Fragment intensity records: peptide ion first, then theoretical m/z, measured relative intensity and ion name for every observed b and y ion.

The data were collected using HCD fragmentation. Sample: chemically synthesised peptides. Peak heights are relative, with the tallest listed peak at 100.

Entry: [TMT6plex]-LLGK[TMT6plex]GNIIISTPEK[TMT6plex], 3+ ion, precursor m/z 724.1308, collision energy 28
1016.62 / 12.00 [y7], 914.57 / 9.00 [y13²⁺], 903.53 / 32.01 [y6], 898.06 / 5.00 [b13²⁺], 858.03 / 7.00 [y12²⁺]
790.45 / 38.99 [y5], 785.01 / 52.00 [b11²⁺], 734.49 / 40.99 [b10²⁺], 703.42 / 22.00 [y4], 690.97 / 87.99 [b9²⁺]
634.43 / 100.00 [b8²⁺], 602.37 / 72.02 [y3], 577.89 / 58.98 [b7²⁺], 521.34 / 16.00 [b6²⁺], 505.32 / 3.00 [y2]
464.32 / 4.00 [b5²⁺], 456.34 / 5.00 [b2], 435.81 / 4.00 [b4²⁺], 376.28 / 15.00 [y1], 352.21 / 3.00 [y4²⁺]
343.25 / 8.00 [b1], 301.69 / 11.00 [y3²⁺]

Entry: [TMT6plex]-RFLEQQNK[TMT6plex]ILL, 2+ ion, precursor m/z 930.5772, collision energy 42
1145.63 / 42.99 [b7], 1031.58 / 15.00 [b6], 903.52 / 25.00 [b5], 865.03 / 13.00 [b10²⁺], 829.57 / 12.00 [y5]
808.49 / 24.00 [b9²⁺], 775.47 / 50.00 [b4], 751.95 / 68.99 [b8²⁺], 737.95 / 100.00 [y10²⁺], 715.53 / 14.00 [y4]
533.34 / 13.00 [b2], 386.27 / 68.02 [b1]

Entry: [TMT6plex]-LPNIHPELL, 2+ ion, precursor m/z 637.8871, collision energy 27
932.52 / 4.00 [y8], 804.49 / 77.98 [b5], 667.43 / 28.00 [b4], 608.34 / 6.00 [y5], 572.34 / 89.99 [b8²⁺]
554.35 / 6.00 [b3], 515.80 / 85.01 [b7²⁺], 471.28 / 100.00 [y4], 451.28 / 5.00 [b6²⁺], 402.75 / 34.01 [b5²⁺]
374.23 / 2.00 [y3], 343.25 / 17.00 [b1], 245.19 / 7.00 [y2]

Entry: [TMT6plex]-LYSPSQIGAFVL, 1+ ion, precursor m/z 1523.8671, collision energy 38
1293.70 / 4.00 [b10], 1146.64 / 15.00 [b9], 1075.60 / 23.00 [b8], 1018.58 / 15.00 [b7], 905.49 / 60.01 [b6]
777.43 / 28.00 [b5], 690.40 / 2.00 [b4], 593.35 / 97.02 [b3], 506.32 / 93.99 [b2], 343.25 / 100.00 [b1]
231.17 / 2.00 [y2]

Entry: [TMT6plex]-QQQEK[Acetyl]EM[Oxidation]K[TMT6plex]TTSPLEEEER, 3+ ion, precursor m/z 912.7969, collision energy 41
1190.55 / 13.00 [y10], 1089.51 / 17.00 [y9], 1042.54 / 17.00 [b6], 988.46 / 18.99 [y8], 967.01 / 4.00 [b12²⁺]
913.49 / 34.01 [b5], 901.43 / 28.00 [y7], 804.37 / 5.00 [y6], 774.41 / 8.00 [y11²⁺], 773.92 / 4.00 [b8²⁺]
743.39 / 35.01 [b4], 691.29 / 8.00 [y5], 614.35 / 29.00 [b3], 562.25 / 27.00 [y4], 486.29 / 41.99 [b2]
433.20 / 28.00 [y3], 358.23 / 83.01 [b1], 304.16 / 87.01 [y2], 175.12 / 100.00 [y1]

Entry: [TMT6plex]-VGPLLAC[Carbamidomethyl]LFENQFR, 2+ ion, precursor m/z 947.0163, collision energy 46
1564.79 / 4.00 [y13], 1507.77 / 3.00 [y12], 1410.72 / 1.00 [y11], 1297.64 / 5.00 [y10], 1200.70 / 1.00 [b9]
1184.55 / 8.00 [y9], 1113.51 / 5.00 [y8], 1053.63 / 5.00 [b8], 953.48 / 7.00 [y7], 940.55 / 25.00 [b7]
840.40 / 9.00 [y6], 780.52 / 41.99 [b6], 709.48 / 58.01 [b5], 693.33 / 8.00 [y5], 596.40 / 99.02 [b4]
564.29 / 42.99 [y4], 483.31 / 16.00 [b3], 450.25 / 16.00 [y3], 386.26 / 77.00 [b2], 329.24 / 100.00 [b1]
322.19 / 17.00 [y2], 175.12 / 81.98 [y1]

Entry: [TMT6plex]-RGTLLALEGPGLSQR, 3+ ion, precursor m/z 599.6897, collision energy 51
1140.69 / 1.00 [b9], 1083.67 / 2.00 [b8], 1027.55 / 4.00 [y10], 956.52 / 2.00 [y9], 954.63 / 2.00 [b7]
843.43 / 11.00 [y8], 841.55 / 21.00 [b6], 770.51 / 37.99 [b5], 714.39 / 40.99 [y7], 657.42 / 45.00 [b4]
570.85 / 6.00 [b9²⁺], 560.32 / 60.99 [y5], 544.34 / 25.00 [b3], 542.34 / 5.00 [b8²⁺], 503.29 / 18.01 [y4]
477.82 / 10.00 [b7²⁺], 443.29 / 5.00 [b2], 421.28 / 46.00 [b6²⁺], 390.21 / 38.99 [y3], 386.27 / 47.00 [b1]
385.76 / 83.01 [b5²⁺], 329.22 / 56.98 [b4²⁺], 303.18 / 17.00 [y2], 272.67 / 46.00 [b3²⁺], 222.15 / 8.00 [b2²⁺]
193.64 / 10.00 [b1²⁺], 175.12 / 100.00 [y1]

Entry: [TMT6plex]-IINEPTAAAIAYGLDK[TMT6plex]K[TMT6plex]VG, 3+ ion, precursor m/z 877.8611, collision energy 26
1742.95 / 14.00 [b15], 1174.76 / 12.00 [y7], 1145.16 / 26.00 [y18²⁺], 1088.62 / 20.00 [y17²⁺], 1031.60 / 13.00 [y16²⁺]
967.08 / 39.99 [y15²⁺], 704.93 / 7.00 [y9²⁺], 699.42 / 23.00 [b4], 669.41 / 14.00 [y8²⁺], 587.88 / 14.00 [y7²⁺]
559.37 / 6.00 [y6²⁺], 456.34 / 14.00 [b2], 445.32 / 100.00 [y4²⁺], 343.25 / 24.00 [b1]

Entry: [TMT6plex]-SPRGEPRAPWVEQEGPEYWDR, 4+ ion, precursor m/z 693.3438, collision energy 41
1308.55 / 4.00 [y10], 1179.51 / 3.00 [y9], 1066.54 / 3.00 [b17²⁺], 1051.45 / 11.00 [y8], 1007.97 / 3.00 [y16²⁺]
953.49 / 8.00 [b15²⁺], 924.98 / 5.00 [b14²⁺], 922.41 / 37.01 [y7], 865.38 / 21.00 [y6], 860.46 / 6.00 [b13²⁺]
853.47 / 3.00 [b6], 796.43 / 22.00 [b12²⁺], 768.33 / 21.00 [y5], 756.42 / 16.00 [b5], 731.91 / 8.00 [b11²⁺]
682.38 / 15.00 [b10²⁺], 639.29 / 50.98 [y4], 636.00 / 16.00 [b15³⁺], 616.99 / 11.00 [b14³⁺], 589.34 / 5.00 [b9²⁺]
573.98 / 21.00 [b13³⁺], 570.36 / 3.00 [b3], 540.81 / 2.00 [b8²⁺], 531.29 / 37.01 [b12³⁺], 505.29 / 10.00 [b7²⁺]
488.28 / 13.00 [b11³⁺], 476.23 / 26.00 [y3], 455.25 / 17.00 [b10³⁺], 433.20 / 9.00 [y6²⁺], 427.24 / 3.00 [b6²⁺]
393.23 / 6.00 [b9³⁺], 378.71 / 39.99 [b5²⁺], 360.88 / 1.00 [b8³⁺], 337.20 / 18.99 [b7³⁺], 317.20 / 26.00 [b1]
314.19 / 2.00 [b4²⁺], 290.15 / 13.00 [y2], 285.68 / 13.00 [b3²⁺], 175.12 / 100.00 [y1]

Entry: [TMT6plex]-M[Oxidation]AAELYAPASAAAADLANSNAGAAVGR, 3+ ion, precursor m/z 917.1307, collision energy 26
1286.64 / 13.00 [y14], 1215.61 / 18.01 [y13], 1163.60 / 6.00 [b9], 1100.58 / 13.00 [y12], 995.51 / 100.00 [b7]
987.50 / 38.99 [y11], 924.47 / 35.01 [b6], 877.94 / 6.00 [y20²⁺], 802.42 / 17.00 [y9], 761.41 / 13.00 [b5]
715.38 / 13.00 [y8], 648.32 / 6.00 [b4], 601.34 / 8.00 [y7], 530.30 / 15.00 [y6], 402.25 / 17.00 [y4]
331.21 / 10.00 [y3], 232.14 / 45.00 [y2], 175.12 / 10.00 [y1]